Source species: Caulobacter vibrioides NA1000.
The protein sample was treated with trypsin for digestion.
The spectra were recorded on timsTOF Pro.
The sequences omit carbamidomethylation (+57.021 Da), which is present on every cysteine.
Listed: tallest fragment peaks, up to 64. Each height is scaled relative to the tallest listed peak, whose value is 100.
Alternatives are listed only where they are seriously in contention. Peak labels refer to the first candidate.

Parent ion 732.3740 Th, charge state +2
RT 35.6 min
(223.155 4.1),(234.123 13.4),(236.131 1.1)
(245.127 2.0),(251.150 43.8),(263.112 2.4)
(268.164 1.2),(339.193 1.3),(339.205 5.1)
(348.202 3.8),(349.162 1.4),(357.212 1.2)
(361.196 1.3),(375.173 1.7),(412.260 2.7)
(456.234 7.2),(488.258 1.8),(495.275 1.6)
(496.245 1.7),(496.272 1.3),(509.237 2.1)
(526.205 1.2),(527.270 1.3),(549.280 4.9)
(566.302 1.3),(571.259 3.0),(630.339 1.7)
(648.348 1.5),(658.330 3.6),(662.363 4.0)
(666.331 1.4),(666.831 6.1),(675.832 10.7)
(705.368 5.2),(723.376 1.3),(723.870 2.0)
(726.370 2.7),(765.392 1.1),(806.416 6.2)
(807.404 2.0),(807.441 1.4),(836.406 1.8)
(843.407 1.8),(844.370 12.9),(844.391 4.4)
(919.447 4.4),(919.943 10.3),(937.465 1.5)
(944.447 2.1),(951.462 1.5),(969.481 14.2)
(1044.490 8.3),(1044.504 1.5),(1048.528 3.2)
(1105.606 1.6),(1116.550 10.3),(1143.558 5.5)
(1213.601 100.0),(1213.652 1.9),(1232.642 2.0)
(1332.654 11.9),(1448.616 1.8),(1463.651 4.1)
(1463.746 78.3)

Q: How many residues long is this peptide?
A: Length: 12 residues.

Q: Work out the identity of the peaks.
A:
361.196,y(2)
549.280,y(4)
648.348,y(5)
705.368,y(6)
806.416,y(7)
969.481,y(8)
1116.550,y(9)
1213.601,y(10)
675.832,y(11)^2+
251.150,b(2)
348.202,b(3)
495.275,b(4)
658.330,b(5)
630.339,y(5)-H2O
951.462,y(8)-H2O
1332.654,y(11)-H2O
666.831,y(11)-H2O^2+
223.155,a(2)
723.376,prec-H2O^2+
723.870,prec-NH3^2+
1463.746,prec
245.127,internal-PF
509.237,internal-PFYT

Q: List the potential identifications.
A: LHPFYTGVTSWR
Confidence: 99%
Probably co-isolated: LATAMGPGHTIVTVLCDHGSR [z=3] - b(4) 357.212, y(4) 456.234, y(5) 571.259, b(9) 836.406, y(7) 844.370, y(9) 1044.490, y(10) 1143.558